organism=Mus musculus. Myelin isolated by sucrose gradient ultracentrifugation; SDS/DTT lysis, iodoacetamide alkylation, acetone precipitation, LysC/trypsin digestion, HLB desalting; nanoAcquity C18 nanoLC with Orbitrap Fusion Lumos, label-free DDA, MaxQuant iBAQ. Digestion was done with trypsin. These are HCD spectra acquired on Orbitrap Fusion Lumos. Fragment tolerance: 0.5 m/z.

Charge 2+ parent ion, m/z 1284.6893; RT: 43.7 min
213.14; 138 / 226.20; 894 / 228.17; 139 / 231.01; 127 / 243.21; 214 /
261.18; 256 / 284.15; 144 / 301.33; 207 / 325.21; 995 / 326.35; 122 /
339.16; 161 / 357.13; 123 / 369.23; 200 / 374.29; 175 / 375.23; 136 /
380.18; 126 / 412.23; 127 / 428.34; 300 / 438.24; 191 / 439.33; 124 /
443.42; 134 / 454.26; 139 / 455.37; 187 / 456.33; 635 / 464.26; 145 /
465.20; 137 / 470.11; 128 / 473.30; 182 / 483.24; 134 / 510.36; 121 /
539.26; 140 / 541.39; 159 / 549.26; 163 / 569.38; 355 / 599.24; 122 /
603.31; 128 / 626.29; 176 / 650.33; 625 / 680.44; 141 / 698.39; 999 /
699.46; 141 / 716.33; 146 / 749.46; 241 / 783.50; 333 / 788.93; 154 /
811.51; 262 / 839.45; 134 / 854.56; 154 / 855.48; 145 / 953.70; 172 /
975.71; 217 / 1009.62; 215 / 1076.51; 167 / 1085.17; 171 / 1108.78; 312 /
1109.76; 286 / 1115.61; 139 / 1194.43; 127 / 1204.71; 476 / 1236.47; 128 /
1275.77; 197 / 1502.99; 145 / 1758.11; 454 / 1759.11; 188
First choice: PQVMLELPGTQVAGGDLLVGEGIFK
Reliability: 99%
Error: -1.1 ppm
Bond coverage: 13 of 24
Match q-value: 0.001
Source protein: Periaxin (Prx, O55103)
Protein positions: 1124-1148
Measured neutral mass: 2567.364 Da
Cleavage: one end was not made by the enzyme
Marked peaks:
213.14; 138 unknown / 226.20; 894 b2 / 228.17; 139 unknown / 231.01; 127 unknown / 243.21; 214 unknown /
261.18; 256 unknown / 284.15; 144 unknown / 301.33; 207 unknown / 325.21; 995 b3 / 326.35; 122 unknown /
339.16; 161 unknown / 357.13; 123 unknown / 369.23; 200 unknown / 374.29; 175 unknown / 375.23; 136 unknown /
380.18; 126 unknown / 412.23; 127 unknown / 428.34; 300 a4 / 438.24; 191 b4-H2O / 439.33; 124 unknown /
443.42; 134 unknown / 454.26; 139 unknown / 455.37; 187 unknown / 456.33; 635 b4 / 464.26; 145 y4 /
465.20; 137 unknown / 470.11; 128 unknown / 473.30; 182 unknown / 483.24; 134 unknown / 510.36; 121 unknown /
539.26; 140 unknown / 541.39; 159 a5 / 549.26; 163 unknown / 569.38; 355 b5 / 599.24; 122 unknown /
603.31; 128 unknown / 626.29; 176 unknown / 650.33; 625 y6 / 680.44; 141 b6-H2O / 698.39; 999 b6 /
699.46; 141 b6 13C / 716.33; 146 unknown / 749.46; 241 y7 / 783.50; 333 a7 / 788.93; 154 unknown /
811.51; 262 b7 / 839.45; 134 unknown / 854.56; 154 unknown / 855.48; 145 unknown / 953.70; 172 unknown /
975.71; 217 y9 / 1009.62; 215 unknown / 1076.51; 167 unknown / 1085.17; 171 unknown / 1108.78; 312 unknown /
1109.76; 286 unknown / 1115.61; 139 unknown / 1194.43; 127 unknown / 1204.71; 476 y12 / 1236.47; 128 y24++ /
1275.77; 197 unknown / 1502.99; 145 y15 / 1758.11; 454 y18 / 1759.11; 188 y18 13C